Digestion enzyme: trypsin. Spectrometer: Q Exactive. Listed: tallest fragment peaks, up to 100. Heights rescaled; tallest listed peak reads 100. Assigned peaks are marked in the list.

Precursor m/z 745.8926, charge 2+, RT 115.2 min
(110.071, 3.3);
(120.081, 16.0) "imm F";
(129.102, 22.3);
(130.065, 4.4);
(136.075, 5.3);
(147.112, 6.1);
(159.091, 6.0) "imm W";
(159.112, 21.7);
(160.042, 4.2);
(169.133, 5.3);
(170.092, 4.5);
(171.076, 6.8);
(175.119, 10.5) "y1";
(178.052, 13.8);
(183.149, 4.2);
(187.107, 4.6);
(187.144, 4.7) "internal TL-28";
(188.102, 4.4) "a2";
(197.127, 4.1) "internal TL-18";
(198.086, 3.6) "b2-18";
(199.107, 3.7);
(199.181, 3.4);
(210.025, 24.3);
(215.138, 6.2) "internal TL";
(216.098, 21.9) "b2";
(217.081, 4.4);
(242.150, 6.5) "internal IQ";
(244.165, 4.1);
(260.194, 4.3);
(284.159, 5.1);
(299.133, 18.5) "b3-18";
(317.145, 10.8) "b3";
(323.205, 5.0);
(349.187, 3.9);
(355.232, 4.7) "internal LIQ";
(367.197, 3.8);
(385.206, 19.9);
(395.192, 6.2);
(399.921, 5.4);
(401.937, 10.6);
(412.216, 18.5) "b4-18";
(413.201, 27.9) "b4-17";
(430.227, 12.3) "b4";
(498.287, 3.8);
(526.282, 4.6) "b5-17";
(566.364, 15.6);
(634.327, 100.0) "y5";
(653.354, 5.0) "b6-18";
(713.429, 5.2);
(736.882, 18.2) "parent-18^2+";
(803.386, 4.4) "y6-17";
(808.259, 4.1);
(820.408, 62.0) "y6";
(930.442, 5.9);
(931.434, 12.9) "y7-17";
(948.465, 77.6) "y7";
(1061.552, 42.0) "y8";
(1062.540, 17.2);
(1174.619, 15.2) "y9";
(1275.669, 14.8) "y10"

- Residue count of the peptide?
  Residue count: 12.

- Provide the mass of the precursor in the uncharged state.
  1489.771 Da, from (m/z − 1.00728) × 2.

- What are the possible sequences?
  - QSTLIQWPSFQR [0.99]

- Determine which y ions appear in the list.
  y1, y5, y6, y7, y8, y9 and y10.

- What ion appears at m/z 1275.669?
  The peak at m/z 1275.669 belongs to y10, i.e. the last 10 residues (TLIQWPSFQR), charge 1+.